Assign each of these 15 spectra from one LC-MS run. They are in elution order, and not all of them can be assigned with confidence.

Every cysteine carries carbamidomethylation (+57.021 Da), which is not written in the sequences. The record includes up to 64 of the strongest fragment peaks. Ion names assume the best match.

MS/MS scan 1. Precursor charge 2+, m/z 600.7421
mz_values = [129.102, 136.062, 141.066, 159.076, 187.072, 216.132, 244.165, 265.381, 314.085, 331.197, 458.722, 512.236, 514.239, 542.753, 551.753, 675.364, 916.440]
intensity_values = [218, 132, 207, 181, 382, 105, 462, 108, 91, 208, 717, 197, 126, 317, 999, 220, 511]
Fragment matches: [(244.165, "y2 +PK"), (331.197, "y3 +S"), (675.364, "y6 +SKE"), (187.072, "b2 +GE"), (129.102, "y1-H2O"), (916.440, "y9-H3PO4"), (458.722, "y9-H3PO4++"), (159.076, "a2"), (551.753, "precursor-H3PO4++"), (216.132, "internal SK")]
Match: GEGS(+79.97)DSKESPK
P(correct): 0.85
Runners-up: none of these [0.15]
PTMs: phosphorylation on S4 | Backbone bonds with an ion: 4 of 10

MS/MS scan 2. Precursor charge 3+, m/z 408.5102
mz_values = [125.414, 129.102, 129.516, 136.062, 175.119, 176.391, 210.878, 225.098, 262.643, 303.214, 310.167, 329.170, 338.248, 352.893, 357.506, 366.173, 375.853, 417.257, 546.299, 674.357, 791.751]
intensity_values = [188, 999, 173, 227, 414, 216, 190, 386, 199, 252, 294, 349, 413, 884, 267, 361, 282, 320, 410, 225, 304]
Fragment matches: [(175.119, "y1 +R"), (303.214, "y2 +K"), (417.257, "y3 +N"), (546.299, "y4 +E"), (674.357, "y5 +Q"), (225.098, "b2 +SH"), (329.170, "y5-NH3++"), (375.853, "precursor-H3PO4+++")]
Match: SHS(+79.97)SAQENKR
P(correct): 0.50
Runners-up: SHSS(+79.97)AQENKR [0.40]; S(+79.97)HSSAQENKR [0.05]
These differ only in where the modification sits.

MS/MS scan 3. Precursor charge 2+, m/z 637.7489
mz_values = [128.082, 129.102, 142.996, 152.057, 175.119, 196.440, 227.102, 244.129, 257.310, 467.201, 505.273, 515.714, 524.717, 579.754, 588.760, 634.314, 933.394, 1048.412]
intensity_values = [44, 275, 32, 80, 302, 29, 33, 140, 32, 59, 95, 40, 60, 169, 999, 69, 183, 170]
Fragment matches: [(175.119, "y1 +R"), (505.273, "y4 +KSD"), (634.314, "y5 +E"), (244.129, "b2 +KD"), (933.394, "y8-H3PO4"), (467.201, "y8-H3PO4++"), (1048.412, "y9-H3PO4"), (524.717, "y9-H3PO4++"), (227.102, "b2-NH3"), (588.760, "precursor-H3PO4++")]
Match: KDS(+79.97)DDEKSDR
P(correct): 0.99
Runners-up: none
PTMs: phosphorylation on S3 | Backbone bonds with an ion: 4 of 9

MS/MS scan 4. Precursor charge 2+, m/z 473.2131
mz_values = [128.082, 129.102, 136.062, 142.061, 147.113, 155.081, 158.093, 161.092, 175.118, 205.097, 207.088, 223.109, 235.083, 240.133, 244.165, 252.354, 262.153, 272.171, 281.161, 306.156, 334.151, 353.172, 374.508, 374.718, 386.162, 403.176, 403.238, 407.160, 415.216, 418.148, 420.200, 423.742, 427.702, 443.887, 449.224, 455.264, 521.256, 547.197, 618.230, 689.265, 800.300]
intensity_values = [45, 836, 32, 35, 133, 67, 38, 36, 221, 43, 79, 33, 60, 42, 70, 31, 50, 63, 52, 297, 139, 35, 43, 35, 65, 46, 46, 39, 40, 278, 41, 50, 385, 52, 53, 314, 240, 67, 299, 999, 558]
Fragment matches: [(175.118, "y1 +R"), (418.148, "y2 +Y(+79.97)"), (547.197, "y3 +E"), (618.230, "y4 +A"), (689.265, "y5 +A"), (386.162, "b6++"), (158.093, "y1-NH3"), (800.300, "y6-NH3"), (240.133, "b2-NH3")]
Match: KQAAEY(+79.97)R
P(correct): 0.99
Runners-up: none
PTMs: phosphorylation on Y6 | Backbone bonds with an ion: 5 of 6

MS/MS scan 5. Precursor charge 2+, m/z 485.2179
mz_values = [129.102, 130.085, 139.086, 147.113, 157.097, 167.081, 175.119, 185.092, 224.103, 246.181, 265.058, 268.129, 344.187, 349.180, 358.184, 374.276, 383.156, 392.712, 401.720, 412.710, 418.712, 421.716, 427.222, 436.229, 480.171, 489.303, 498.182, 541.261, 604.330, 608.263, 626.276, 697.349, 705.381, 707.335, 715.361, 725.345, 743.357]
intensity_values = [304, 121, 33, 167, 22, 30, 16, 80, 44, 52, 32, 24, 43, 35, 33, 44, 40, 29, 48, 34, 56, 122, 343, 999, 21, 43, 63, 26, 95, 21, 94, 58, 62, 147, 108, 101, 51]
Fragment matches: [(147.113, "y1 +K"), (246.181, "y2 +V"), (374.276, "y3 +K"), (489.303, "y4 +D"), (604.330, "y5 +D"), (705.381, "y6 +T"), (401.720, "y7++ +P"), (265.058, "b2 +S(+79.97)P"), (129.102, "y1-H2O"), (130.085, "y1-NH3"), (344.187, "y6-H2O++"), (392.712, "y7-H2O++"), (167.081, "b2-H3PO4"), (268.129, "b3-H3PO4"), (383.156, "b4-H3PO4"), (498.182, "b5-H3PO4"), (626.276, "b6-H3PO4"), (725.345, "b7-H3PO4"), (436.229, "precursor-H3PO4++")]
Match: S(+79.97)PTDDKVK
P(correct): 0.95
Runners-up: none
PTMs: phosphorylation on S1 | Backbone bonds with an ion: 7 of 7

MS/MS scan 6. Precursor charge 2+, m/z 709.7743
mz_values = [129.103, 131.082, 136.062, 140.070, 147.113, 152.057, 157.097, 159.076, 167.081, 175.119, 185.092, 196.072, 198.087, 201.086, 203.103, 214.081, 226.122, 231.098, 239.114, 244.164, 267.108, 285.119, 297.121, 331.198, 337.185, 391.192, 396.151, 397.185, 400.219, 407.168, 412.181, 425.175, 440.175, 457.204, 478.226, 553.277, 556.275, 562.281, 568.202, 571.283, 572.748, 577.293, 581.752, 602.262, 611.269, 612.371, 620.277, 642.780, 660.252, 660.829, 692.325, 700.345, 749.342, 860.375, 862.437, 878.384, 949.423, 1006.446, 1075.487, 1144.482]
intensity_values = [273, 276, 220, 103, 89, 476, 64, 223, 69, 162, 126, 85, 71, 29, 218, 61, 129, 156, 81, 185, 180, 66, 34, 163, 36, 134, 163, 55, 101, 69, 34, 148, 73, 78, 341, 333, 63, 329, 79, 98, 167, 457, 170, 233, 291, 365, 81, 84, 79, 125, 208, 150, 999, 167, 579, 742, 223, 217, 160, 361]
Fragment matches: [(175.119, "y1 +R"), (391.192, "y3 +SE"), (478.226, "y4 +S"), (577.293, "y5 +V"), (692.325, "y6 +D"), (749.342, "y7 +G"), (878.384, "y8 +E"), (949.423, "y9 +A"), (1006.446, "y10 +G"), (159.076, "b2 +SA"), (860.375, "y8-H2O"), (581.752, "y12-H3PO4++"), (131.082, "a2")]
Match: SASS(+79.97)GAEGDVSSER
P(correct): 0.65
Runners-up: SAS(+79.97)SGAEGDVSSER [0.30]
These differ only in where the modification sits.

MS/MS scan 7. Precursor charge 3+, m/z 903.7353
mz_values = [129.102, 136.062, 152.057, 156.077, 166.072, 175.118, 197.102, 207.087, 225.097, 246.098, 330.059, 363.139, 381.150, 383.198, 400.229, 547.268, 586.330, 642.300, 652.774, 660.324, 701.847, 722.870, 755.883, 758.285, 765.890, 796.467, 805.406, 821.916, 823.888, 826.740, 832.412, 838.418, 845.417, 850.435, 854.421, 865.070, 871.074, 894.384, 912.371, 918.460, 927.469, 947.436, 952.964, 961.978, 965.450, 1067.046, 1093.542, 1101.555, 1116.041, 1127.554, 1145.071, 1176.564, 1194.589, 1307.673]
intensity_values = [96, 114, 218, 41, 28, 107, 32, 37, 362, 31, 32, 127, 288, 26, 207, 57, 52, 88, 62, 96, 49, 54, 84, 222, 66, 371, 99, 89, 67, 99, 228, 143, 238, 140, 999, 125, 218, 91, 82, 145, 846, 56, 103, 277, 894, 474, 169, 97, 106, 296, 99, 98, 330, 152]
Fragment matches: [(175.118, "y1 +R"), (965.450, "y9"), (1093.542, "y10 +K"), (1194.589, "y11 +T"), (1307.673, "y12 +L"), (722.870, "y13++ +H"), (821.916, "y15++ +PT"), (850.435, "y16++ +G"), (927.469, "y18++ +PG"), (1116.041, "y21++ +PLS(+79.97)"), (225.097, "b2 +HS"), (947.436, "y9-H2O"), (918.460, "y18-H2O++"), (961.978, "y19-H3PO4++"), (1067.046, "y21-H3PO4++"), (207.087, "b2-H2O"), (381.150, "b4-H3PO4"), (758.285, "b7-H3PO4"), (652.774, "b13-H3PO4++"), (823.888, "b16-H3PO4++"), (197.102, "a2"), (871.074, "precursor-H3PO4+++")]
Match: HSSS(+79.97)PLS(+79.97)PGGPTHLTKPTTTSSSER
P(correct): 0.85
Runners-up: HSS(+79.97)SPLS(+79.97)PGGPTHLTKPTTTSSSER [0.10]
These differ only in where the modification sits.
PTMs: phosphorylation on S4 and phosphorylation on S7 | Backbone bonds with an ion: 11 of 24

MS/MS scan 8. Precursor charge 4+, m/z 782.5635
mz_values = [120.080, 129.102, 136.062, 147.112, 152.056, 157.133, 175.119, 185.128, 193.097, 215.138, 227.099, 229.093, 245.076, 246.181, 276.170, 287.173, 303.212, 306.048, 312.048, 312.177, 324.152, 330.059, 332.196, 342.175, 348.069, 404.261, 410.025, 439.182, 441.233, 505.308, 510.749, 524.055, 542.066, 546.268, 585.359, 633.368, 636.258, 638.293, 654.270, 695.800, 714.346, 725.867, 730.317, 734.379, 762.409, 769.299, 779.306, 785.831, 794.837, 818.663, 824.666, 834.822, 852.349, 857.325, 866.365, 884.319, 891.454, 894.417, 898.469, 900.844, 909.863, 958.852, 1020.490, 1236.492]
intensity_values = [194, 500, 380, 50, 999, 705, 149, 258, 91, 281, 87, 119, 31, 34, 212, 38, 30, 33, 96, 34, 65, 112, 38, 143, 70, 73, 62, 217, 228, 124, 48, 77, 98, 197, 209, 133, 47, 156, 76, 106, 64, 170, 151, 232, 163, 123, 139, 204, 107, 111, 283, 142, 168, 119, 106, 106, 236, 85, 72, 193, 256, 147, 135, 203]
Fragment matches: [(175.119, "y1 +R"), (303.212, "y2 +K"), (404.261, "y3 +T"), (505.308, "y4 +T"), (633.368, "y5 +Q"), (762.409, "y6 +E"), (891.454, "y7 +E"), (1020.490, "y8 +E"), (510.749, "y8++"), (546.268, "y9++ +A"), (185.128, "b2 +AL"), (332.196, "b3 +F"), (898.469, "b8"), (638.293, "y11-H3PO4++"), (695.800, "y12-H3PO4++"), (779.306, "y13-H3PO4++"), (958.852, "y16-H3PO4++"), (157.133, "a2"), (324.152, "internal PPE"), (439.182, "internal PPED"), (654.270, "internal PPEDSQ"), (120.080, "immonium F")]
Match: ALFKPPEDSQDDES(+79.97)DS(+79.97)DAEEEQTTKR
P(correct): 0.98
Runners-up: none
PTMs: phosphorylation on S14 and phosphorylation on S16 | Backbone bonds with an ion: 12 of 25

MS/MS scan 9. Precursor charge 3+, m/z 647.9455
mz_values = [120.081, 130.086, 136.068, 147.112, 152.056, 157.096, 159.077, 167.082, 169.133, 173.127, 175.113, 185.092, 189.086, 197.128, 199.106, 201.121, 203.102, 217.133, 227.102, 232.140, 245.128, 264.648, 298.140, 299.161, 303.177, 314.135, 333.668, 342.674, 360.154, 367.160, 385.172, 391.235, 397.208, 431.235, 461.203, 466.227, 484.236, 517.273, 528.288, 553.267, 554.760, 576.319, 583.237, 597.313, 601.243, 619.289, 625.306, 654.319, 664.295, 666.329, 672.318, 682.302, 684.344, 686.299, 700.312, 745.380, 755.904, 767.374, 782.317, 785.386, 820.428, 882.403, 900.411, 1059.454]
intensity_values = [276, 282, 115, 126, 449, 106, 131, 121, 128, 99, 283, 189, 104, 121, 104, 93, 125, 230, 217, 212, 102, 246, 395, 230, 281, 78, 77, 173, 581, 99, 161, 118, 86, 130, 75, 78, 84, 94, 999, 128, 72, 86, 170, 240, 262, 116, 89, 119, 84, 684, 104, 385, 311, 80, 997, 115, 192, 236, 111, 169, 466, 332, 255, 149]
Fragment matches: [(232.140, "y2 +GR"), (303.177, "y3 +A"), (431.235, "y4 +Q"), (528.288, "y5 +P"), (264.648, "y5++"), (782.317, "y7 +SS(+79.97)"), (197.128, "b2 +VP"), (397.208, "b4 +EA"), (484.236, "b5 +S"), (700.312, "b7 +SE"), (1059.454, "b10 +PFD"), (597.313, "y6-H3PO4"), (299.161, "y6-H3PO4++"), (684.344, "y7-H3PO4"), (342.674, "y7-H3PO4++"), (785.386, "y8-H3PO4"), (900.411, "y9-H3PO4"), (466.227, "b5-H2O"), (682.302, "b7-H2O"), (169.133, "a2"), (672.318, "a7"), (159.077, "internal AS"), (189.086, "internal TS"), (199.106, "internal PE-CO"), (217.133, "internal PF-CO"), (227.102, "internal PE"), (245.128, "internal PF"), (298.140, "internal PEA"), (314.135, "internal SEP"), (360.154, "internal PFD"), (385.172, "internal PEAS"), (461.203, "internal SEPF"), (601.243, "internal PEASSE"), (120.081, "immonium F")]
Match: VPEASSEPFDTSS(+79.97)PQAGR
P(correct): 0.98
Runners-up: none
PTMs: phosphorylation on S13 | Backbone bonds with an ion: 10 of 17

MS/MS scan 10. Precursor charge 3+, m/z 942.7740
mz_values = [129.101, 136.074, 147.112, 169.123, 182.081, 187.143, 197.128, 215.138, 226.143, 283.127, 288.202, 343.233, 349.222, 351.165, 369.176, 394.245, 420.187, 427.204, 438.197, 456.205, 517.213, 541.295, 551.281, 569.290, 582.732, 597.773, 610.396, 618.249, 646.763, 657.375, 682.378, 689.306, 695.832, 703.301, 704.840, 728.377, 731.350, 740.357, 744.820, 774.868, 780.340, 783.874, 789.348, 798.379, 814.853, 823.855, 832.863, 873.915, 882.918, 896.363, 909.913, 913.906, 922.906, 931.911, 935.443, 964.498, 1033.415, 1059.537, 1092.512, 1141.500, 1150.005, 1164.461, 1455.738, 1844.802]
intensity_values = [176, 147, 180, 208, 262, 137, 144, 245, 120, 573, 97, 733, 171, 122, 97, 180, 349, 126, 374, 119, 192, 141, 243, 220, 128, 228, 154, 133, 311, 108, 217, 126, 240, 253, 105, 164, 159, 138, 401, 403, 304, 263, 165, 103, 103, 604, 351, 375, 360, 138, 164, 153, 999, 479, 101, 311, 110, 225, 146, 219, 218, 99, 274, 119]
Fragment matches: [(182.081, "y1 +Y"), (283.127, "y2 +T"), (964.498, "y9"), (896.363, "b8"), (1033.415, "b9 +H"), (517.213, "b9++"), (1164.461, "b10 +M"), (582.732, "b10++"), (618.249, "b11++ +A"), (646.763, "b12++ +G"), (703.301, "b13++ +L"), (789.348, "b15++ +TA"), (832.863, "b16++ +S"), (931.911, "b18++ +PT"), (427.204, "b4-H3PO4"), (798.379, "b8-H3PO4"), (935.443, "b9-H3PO4"), (597.773, "b12-H3PO4++"), (704.840, "b14-H3PO4++"), (744.820, "b14-H2O++"), (740.357, "b15-H3PO4++"), (780.340, "b15-H2O++"), (783.874, "b16-H3PO4++"), (823.855, "b16-H2O++"), (1844.802, "b18-H2O"), (882.918, "b18-H3PO4++"), (922.906, "b18-H2O++"), (187.143, "internal LT-CO"), (197.128, "internal LT-H2O"), (215.138, "internal LT"), (369.176, "internal PPSS"), (456.205, "internal PPSSS"), (569.290, "internal PPSSSI"), (136.074, "immonium Y")]
Match: RSNS(+79.97)SGNLHMAGLTASPTPPSSSIITY
P(correct): 0.40
Runners-up: RS(+79.97)NSSGNLHMAGLTASPTPPSSSIITY [0.35]; RSNSS(+79.97)GNLHMAGLTASPTPPSSSIITY [0.20]
These differ only in where the modification sits.

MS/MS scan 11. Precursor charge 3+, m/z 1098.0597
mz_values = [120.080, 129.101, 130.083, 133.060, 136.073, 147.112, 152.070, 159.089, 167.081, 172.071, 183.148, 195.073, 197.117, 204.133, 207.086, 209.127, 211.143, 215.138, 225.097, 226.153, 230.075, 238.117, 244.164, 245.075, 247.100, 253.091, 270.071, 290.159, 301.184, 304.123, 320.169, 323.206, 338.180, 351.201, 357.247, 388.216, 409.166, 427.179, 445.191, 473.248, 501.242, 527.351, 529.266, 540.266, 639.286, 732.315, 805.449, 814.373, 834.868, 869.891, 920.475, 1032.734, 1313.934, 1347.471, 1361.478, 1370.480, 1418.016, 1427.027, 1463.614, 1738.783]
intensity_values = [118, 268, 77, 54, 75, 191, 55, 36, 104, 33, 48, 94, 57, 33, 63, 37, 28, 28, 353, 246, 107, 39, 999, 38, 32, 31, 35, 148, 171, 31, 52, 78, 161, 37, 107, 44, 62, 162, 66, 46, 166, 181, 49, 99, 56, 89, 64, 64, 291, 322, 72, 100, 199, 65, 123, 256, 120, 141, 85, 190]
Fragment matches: [(147.112, "y1 +K"), (244.164, "y2 +P"), (357.247, "y3 +L"), (527.351, "y5 +GL"), (529.266, "y9++"), (1463.614, "y12 +MCD"), (732.315, "y12++"), (225.097, "b2 +HS"), (338.180, "b3 +I"), (501.242, "b4 +Y"), (129.101, "y1-H2O"), (130.083, "y1-NH3"), (226.153, "y2-H2O"), (1347.471, "y22-H3PO4++"), (207.086, "b2-H2O"), (320.169, "b3-H2O"), (473.248, "a4"), (183.148, "internal LP-CO"), (211.143, "internal LP"), (245.075, "internal DE"), (253.091, "internal DH"), (120.080, "immonium F"), (136.073, "immonium Y")]
Match: HSIYS(+79.97)S(+79.97)DEDDEDFEMCDHDYDGLLPK
P(correct): 0.90
Runners-up: none
PTMs: phosphorylation on S5 and phosphorylation on S6 | Backbone bonds with an ion: 9 of 25

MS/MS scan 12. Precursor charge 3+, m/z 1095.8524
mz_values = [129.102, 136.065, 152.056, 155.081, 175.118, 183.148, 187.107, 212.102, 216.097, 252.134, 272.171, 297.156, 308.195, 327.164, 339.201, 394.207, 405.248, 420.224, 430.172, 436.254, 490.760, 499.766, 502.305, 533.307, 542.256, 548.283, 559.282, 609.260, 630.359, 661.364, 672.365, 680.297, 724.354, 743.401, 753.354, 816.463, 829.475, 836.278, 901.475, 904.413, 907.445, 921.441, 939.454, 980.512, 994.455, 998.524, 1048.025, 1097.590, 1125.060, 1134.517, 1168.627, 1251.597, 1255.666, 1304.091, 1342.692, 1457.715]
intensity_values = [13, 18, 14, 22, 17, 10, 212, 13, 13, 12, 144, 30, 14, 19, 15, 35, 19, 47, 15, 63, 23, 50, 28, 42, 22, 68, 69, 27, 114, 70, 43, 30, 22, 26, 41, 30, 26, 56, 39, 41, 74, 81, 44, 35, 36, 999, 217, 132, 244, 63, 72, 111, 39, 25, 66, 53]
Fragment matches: [(175.118, "y1 +R"), (272.171, "y2 +P"), (559.282, "y5 +GTE"), (672.365, "y6 +L"), (743.401, "y7 +A"), (901.475, "y9 +GT"), (998.524, "y10 +P"), (499.766, "y10++"), (1097.590, "y11 +V"), (1168.627, "y12 +A"), (1255.666, "y13 +S"), (1342.692, "y14 +S"), (1457.715, "y15 +D"), (1048.025, "y21++"), (1125.060, "y23++ +PG"), (216.097, "b2 +QS"), (542.256, "y5-NH3"), (980.512, "y10-H2O"), (490.760, "y10-H2O++"), (836.278, "b8-NH3"), (939.454, "b10-H3PO4"), (155.081, "internal PG"), (252.134, "internal PGP"), (297.156, "internal PAQ"), (327.164, "internal PGTA"), (339.201, "internal ALPG"), (394.207, "internal PPAQ"), (420.224, "internal PGPPA"), (548.283, "internal PGPPAQ")]
Match: QSS(+79.97)PSTNAALPGPPAQLMDSSAVPGTALGTEPR
P(correct): 0.70
Runners-up: QSSPS(+79.97)TNAALPGPPAQLMDSSAVPGTALGTEPR [0.10]; QSSPST(+79.97)NAALPGPPAQLMDSSAVPGTALGTEPR [0.05]; none of these [0.15]
These differ only in where the modification sits.

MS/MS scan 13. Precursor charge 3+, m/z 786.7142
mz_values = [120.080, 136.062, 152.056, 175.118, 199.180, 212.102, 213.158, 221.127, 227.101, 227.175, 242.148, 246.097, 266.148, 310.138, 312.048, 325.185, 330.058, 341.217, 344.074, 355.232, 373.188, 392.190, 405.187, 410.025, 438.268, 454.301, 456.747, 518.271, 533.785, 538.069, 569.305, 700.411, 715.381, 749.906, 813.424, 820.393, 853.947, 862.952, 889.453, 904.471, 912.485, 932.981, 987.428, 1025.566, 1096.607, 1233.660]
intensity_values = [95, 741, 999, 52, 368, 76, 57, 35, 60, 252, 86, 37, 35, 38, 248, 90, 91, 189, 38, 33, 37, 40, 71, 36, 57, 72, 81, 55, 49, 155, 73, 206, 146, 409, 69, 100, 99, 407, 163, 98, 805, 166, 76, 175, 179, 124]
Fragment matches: [(175.118, "y1 +R"), (700.411, "y6"), (912.485, "y8 +PD"), (456.747, "y8++"), (1025.566, "y9 +L"), (1096.607, "y10 +A"), (1233.660, "y11 +H"), (227.175, "b2 +LL"), (355.232, "b4 +AG"), (749.906, "y14-H3PO4++"), (862.952, "y16-H3PO4++"), (438.268, "b5-H3PO4"), (199.180, "a2"), (227.101, "internal PE"), (242.148, "internal LAG")]
Match: LLAGT(+79.97)PEPS(+79.97)VHALPDALNNLR
P(correct): 0.99
Runners-up: none
PTMs: phosphorylation on T5 and phosphorylation on S9 | Backbone bonds with an ion: 8 of 20

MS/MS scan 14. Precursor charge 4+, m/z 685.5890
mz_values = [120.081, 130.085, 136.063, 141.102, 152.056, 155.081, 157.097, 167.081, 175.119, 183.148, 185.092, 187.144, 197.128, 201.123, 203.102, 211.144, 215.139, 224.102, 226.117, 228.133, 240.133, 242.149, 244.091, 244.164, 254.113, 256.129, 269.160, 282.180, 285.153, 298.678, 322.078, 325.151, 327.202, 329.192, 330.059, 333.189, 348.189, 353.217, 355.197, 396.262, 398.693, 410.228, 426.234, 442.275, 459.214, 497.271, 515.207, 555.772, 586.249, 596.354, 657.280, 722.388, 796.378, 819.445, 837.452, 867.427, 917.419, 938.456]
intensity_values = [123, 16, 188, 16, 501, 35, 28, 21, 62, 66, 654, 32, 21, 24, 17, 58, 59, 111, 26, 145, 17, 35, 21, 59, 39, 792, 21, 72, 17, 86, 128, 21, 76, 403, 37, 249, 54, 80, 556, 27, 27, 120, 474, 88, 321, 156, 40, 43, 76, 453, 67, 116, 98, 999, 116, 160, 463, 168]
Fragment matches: [(175.119, "y1 +R"), (329.192, "y3 +PG"), (442.275, "y4 +L"), (596.354, "y6 +PG"), (298.678, "y6++"), (917.419, "y9 +PGS(+79.97)"), (459.214, "y9++"), (185.092, "b2 +(+42.01)-AA"), (256.129, "b3 +A"), (355.197, "b4 +V"), (426.234, "b5 +A"), (497.271, "b6 +A"), (333.189, "y7-H3PO4++"), (722.388, "y8-H3PO4"), (819.445, "y9-H3PO4"), (410.228, "y9-H3PO4++"), (167.081, "b2-H2O"), (157.097, "a2"), (228.133, "a3"), (327.202, "a4"), (155.081, "internal PG"), (183.148, "internal PL-CO"), (197.128, "internal VP"), (203.102, "internal TT"), (211.144, "internal PL"), (240.133, "internal AAP"), (242.149, "internal AAV"), (244.091, "internal GGE"), (282.180, "internal APL"), (322.078, "internal PGS(+79.97)"), (353.217, "internal AAPL")]
Match: (+42.01)-AAAVAAPLAAGGEEAAATTSVPGS(+79.97)PGLPGR
P(correct): 0.90
Runners-up: none
PTMs: acetylation on the N-terminus and phosphorylation on S24 | Backbone bonds with an ion: 10 of 29

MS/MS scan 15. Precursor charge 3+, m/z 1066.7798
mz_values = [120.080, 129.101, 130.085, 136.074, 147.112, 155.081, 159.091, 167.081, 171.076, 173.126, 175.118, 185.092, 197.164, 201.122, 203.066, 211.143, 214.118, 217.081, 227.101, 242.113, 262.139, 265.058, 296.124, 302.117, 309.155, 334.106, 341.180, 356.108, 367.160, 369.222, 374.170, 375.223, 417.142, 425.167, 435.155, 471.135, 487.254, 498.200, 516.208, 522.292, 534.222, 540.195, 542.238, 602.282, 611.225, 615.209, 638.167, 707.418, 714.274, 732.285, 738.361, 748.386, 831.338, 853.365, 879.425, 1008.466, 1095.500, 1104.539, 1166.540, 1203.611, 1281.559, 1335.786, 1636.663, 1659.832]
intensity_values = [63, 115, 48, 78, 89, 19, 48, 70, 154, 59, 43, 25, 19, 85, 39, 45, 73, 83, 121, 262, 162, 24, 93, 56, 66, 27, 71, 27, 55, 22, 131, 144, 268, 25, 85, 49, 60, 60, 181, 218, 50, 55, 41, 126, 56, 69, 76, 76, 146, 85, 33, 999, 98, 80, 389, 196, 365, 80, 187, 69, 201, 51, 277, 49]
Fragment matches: [(147.112, "y1 +K"), (262.139, "y2 +D"), (375.223, "y3 +L"), (522.292, "y4 +F"), (748.386, "y6 +PE"), (879.425, "y7 +M"), (1008.466, "y8 +E"), (1095.500, "y9 +S"), (1166.540, "y10 +A"), (1281.559, "y11 +D"), (203.066, "b2 +DS"), (334.106, "b3 +M"), (435.155, "b4 +T"), (534.222, "b5 +V"), (129.101, "y1-H2O"), (130.085, "y1-NH3"), (853.365, "y15-H3PO4++"), (417.142, "b4-H2O"), (516.208, "b5-H2O"), (732.285, "b7-H2O"), (167.081, "internal SP-H2O"), (173.126, "internal TV-CO"), (185.092, "internal SP"), (201.122, "internal TV"), (217.081, "internal SE"), (227.101, "internal PE"), (265.058, "internal PS(+79.97)"), (374.170, "internal PEF"), (487.254, "internal PEFL"), (602.282, "internal PEFLD"), (638.167, "internal PS(+79.97)EED"), (120.080, "immonium F")]
Match: DSMTVSEVTASISSPS(+79.97)EEDASEMPEFLDK
P(correct): 0.35
Runners-up: DSMTVS(+79.97)EVTASISSPSEEDASEMPEFLDK [0.15]; DSMTVSEVTASISS(+79.97)PSEEDASEMPEFLDK [0.15]; DSMTVSEVT(+79.97)ASISSPSEEDASEMPEFLDK [0.10]; none of these [0.25]
These differ only in where the modification sits.

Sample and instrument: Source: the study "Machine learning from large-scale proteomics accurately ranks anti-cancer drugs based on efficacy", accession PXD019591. Organism: Homo sapiens. Recorded for this sample: material: cancer cell line. Protein cleavage by trypsin. The spectra were recorded on Q Exactive Plus.